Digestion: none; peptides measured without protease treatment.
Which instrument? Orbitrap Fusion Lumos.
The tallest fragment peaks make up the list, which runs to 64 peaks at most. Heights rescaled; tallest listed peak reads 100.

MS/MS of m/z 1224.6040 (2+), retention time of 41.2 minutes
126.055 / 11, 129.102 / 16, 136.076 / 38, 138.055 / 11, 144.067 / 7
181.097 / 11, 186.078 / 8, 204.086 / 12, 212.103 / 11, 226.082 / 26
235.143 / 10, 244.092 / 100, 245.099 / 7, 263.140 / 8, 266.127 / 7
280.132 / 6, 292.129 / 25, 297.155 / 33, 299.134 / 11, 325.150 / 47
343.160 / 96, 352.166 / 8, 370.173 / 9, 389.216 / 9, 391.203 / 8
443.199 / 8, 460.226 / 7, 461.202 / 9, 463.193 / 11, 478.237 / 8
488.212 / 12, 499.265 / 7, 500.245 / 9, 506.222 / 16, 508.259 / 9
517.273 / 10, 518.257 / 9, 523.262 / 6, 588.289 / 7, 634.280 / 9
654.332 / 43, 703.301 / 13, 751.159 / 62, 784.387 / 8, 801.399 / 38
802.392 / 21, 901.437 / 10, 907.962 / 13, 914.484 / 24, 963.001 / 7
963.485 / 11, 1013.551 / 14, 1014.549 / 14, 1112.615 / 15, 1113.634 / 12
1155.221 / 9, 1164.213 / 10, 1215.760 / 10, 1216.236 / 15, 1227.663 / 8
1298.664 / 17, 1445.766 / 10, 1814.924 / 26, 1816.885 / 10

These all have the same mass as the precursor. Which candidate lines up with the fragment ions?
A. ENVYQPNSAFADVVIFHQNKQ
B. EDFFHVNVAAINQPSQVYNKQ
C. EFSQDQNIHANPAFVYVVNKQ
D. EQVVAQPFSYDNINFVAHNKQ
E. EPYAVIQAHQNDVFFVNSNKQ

Candidate A. Matching the b and y ions to the spectrum gives 16 for A, 2 for B, 1 for C, 1 for D and 3 for E.

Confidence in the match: 99%
Ions assigned:
| m/z | ion |
|---|---|
| 136.076 | imm. Y |
| 212.103 | internal PN |
| 226.082 | b2-H2O |
| 235.143 | internal VY-CO |
| 244.092 | b2 |
| 263.140 | internal VY |
| 292.129 | internal YQ |
| 299.134 | internal PNS |
| 325.150 | b3-H2O |
| 343.160 | b3 |
| 370.173 | internal PNSA |
| 389.216 | y3 |
| 488.212 | b4-H2O |
| 499.265 | y4-H2O |
| 500.245 | y4-NH3 |
| 506.222 | b4 |
| 508.259 | internal HQNK |
| 517.273 | y4 |
| 634.280 | b5 |
| 654.332 | y5 |
| 801.399 | y6 |
| 907.962 | y16^2+ |
| 914.484 | y7 |
| 963.001 | y17-H2O^2+ |
| 963.485 | y17-NH3^2+ |
| 1013.551 | y8 |
| 1014.549 | y8 iso1 |
| 1112.615 | y9 |
| 1227.663 | y10 |
| 1298.664 | y11 |
| 1445.766 | y12 |
| 1814.924 | y16 |